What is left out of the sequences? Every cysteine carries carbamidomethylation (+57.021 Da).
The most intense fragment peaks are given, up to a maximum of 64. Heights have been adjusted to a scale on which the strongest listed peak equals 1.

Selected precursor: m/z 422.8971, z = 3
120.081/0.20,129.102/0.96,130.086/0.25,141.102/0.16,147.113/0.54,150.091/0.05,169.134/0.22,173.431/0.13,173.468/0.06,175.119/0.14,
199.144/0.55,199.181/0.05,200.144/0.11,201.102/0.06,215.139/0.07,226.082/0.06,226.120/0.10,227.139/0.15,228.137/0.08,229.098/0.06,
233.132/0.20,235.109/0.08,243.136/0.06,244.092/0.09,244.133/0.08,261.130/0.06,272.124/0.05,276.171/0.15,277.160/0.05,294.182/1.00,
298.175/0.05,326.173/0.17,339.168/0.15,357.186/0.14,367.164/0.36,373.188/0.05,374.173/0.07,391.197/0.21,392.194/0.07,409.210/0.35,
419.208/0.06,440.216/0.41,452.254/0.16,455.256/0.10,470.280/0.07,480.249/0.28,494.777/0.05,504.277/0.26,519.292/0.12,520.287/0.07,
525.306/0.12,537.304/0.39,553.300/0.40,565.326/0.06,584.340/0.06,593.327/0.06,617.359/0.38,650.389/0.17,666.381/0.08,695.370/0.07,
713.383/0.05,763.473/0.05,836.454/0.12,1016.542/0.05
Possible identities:
  M(ox)LENLIKDFK 99%
Formula: C57H95N13O17S
Theoretical neutral mass: 1265.6690 Da
Error: +0.4 ppm
Explained intensity: 52%
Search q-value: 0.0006
Protein: Galactokinase (galK, Q8RHD0)
Residues whose order the peaks leave open: M1-L2, E3-N4
Peak assignments:
120.081 F immonium
129.102 y1-H2O
130.086 y1-NH3
147.113 y1
233.132 a2
261.130 b2
276.171 y2-H2O
294.182 y2
326.173 b3-CH4SO
391.197 y3-H2O
409.210 y3
440.216 b4-CH4SO
494.777 y8-H2O^2+
519.292 y4-H2O
537.304 y4
553.300 b5-CH4SO
650.389 y5
666.381 b6-CH4SO
763.473 y6

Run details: Species sampled: Fusobacterium nucleatum subsp. nucleatum ATCC 23726. The sample was digested using trypsin. These are HCD spectra acquired on Orbitrap Fusion.